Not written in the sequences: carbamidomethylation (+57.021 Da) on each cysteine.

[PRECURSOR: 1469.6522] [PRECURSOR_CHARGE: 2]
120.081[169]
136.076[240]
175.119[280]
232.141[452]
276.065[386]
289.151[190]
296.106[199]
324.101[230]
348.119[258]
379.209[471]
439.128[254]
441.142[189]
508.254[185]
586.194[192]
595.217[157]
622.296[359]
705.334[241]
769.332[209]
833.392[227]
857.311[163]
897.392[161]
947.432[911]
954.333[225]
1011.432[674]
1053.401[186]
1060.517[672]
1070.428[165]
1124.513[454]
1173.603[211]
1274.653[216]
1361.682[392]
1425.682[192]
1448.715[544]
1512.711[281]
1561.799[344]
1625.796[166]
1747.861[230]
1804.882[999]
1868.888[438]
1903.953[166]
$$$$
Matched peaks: 175.12 = y1 +R, 232.14 = y2 +G, 379.21 = y3 +F, 508.25 = y4 +E, 622.30 = y5 +N, 769.33 = y6 +M(ox), 897.39 = y7 +Q, 1011.43 = y8 +N, 1124.51 = y9 +I, 1425.68 = y12 +STI, 1512.71 = y13 +S, 1625.80 = y14 +L, 1868.89 = y17 +GGE, 595.22 = b5, 857.31 = b7 +FD, 1070.43 = b9 +NV, 705.33 = y6-CH4SO, 833.39 = y7-CH4SO, 947.43 = y8-CH4SO, 1060.52 = y9-CH4SO, 1173.60 = y10-CH4SO, 1274.65 = y11-CH4SO, 1361.68 = y12-CH4SO, 1448.72 = y13-CH4SO, 1561.80 = y14-CH4SO, 1747.86 = y16-CH4SO, 1804.88 = y17-CH4SO, 1903.95 = y18-CH4SO, 954.33 = b8-NH3, 1053.40 = b9-NH3, 276.07 = DC internal, 296.11 = CY-CO internal, 324.10 = CY internal, 439.13 = DCY internal, 586.19 = DCYF internal, 120.08 = Imm-F, 136.08 = Imm-Y
Top hit: GVDCYFDNVGGELSSTIINQM(ox)NEFGR (99%)
Mods: oxidation on M21
Chemical formula: C124H188N34O45S2
Calculated mass: 2937.2909 Da
Mass error: -0.4 ppm
Bond coverage: 15 of 25
Taxon: Spodoptera frugiperda
Measured neutral mass: 2937.290 Da

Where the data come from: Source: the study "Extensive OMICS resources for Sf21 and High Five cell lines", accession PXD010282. Organisms in this study: Spodoptera frugiperda and Trichoplusia ni. Sample conditions: strain: Sf21; material: cells; extract: tryptic peptides, high pH reversed-phase prefractionated; method: MaxQuant Andromeda peak list, HCD FTMS. The digest was prepared with trypsin. Where isotope peaks gave a fragment's charge, it was converted to its singly charged m/z.